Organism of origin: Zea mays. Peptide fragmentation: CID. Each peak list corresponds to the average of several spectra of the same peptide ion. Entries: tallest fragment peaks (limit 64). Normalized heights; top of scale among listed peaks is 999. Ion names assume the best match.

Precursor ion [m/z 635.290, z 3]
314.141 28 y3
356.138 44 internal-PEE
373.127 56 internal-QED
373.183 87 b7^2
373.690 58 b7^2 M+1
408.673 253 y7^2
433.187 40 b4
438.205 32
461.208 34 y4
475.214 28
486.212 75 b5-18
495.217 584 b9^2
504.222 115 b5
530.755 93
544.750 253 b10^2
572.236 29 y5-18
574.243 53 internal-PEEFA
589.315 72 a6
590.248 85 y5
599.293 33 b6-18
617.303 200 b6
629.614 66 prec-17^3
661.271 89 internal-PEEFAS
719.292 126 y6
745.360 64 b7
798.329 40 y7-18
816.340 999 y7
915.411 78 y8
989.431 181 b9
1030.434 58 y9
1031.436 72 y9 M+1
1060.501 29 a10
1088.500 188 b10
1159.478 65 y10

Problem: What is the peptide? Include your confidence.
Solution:
- HTGHAIQEDVPEEFASH, 0.99

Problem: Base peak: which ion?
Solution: m/z 816.340 is y7: the last 7 residues (PEEFASH), charge 1+.